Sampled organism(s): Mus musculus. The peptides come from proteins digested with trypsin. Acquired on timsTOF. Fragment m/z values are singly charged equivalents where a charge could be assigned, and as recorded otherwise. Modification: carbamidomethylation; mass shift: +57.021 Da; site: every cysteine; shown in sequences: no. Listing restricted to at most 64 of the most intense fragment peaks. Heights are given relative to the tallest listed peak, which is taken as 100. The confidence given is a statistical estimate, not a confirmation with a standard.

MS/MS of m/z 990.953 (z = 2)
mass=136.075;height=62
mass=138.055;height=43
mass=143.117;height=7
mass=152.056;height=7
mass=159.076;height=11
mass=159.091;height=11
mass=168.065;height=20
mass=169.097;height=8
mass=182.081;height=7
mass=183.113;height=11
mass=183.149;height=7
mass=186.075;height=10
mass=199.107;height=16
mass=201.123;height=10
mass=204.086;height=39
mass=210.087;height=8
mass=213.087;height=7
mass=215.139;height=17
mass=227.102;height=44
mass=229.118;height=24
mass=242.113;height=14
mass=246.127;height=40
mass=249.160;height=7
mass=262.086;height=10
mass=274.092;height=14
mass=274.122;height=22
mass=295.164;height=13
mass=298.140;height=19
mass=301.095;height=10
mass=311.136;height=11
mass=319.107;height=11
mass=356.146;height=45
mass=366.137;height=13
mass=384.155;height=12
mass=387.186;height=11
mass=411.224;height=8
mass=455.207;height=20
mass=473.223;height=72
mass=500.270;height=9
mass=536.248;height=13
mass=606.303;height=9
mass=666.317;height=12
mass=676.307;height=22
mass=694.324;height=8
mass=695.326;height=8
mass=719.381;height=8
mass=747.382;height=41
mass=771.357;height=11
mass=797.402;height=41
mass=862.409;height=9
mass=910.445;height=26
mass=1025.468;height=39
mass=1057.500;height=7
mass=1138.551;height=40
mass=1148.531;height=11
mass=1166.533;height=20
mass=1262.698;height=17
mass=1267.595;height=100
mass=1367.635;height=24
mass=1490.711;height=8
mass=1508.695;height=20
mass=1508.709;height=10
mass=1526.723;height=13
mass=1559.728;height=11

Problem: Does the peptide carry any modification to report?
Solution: No, none to report.

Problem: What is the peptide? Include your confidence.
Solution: YGYIHLYDLETGTCIY
Assignment confidence: 99%

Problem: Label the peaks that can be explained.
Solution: 136.08 = immonium Y, 182.08 = y(1), 295.16 = y(2), 301.10 = internal-GTC-H2O, 319.11 = internal-GTC, 384.16 = b(3), 719.38 = a(6), 747.38 = b(6), 910.45 = b(7), 1025.47 = b(8), 1138.55 = b(9), 1267.60 = b(10), 1508.71 = b(13)-H2O, 1526.72 = b(13)

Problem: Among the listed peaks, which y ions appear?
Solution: y1 and y2.

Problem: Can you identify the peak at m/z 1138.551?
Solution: The ion b(9) accounts for m/z 1138.551: the first 9 residues (YGYIHLYDL), charge 1+.

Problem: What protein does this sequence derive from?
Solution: Clathrin heavy chain 1 (Cltc, Q68FD5), residues 279 to 294; number of other genes with the same peptide: 1.

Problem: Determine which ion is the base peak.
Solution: Peak at m/z 1267.595, assigned b(10): the first 10 residues (YGYIHLYDLE), charge 1+.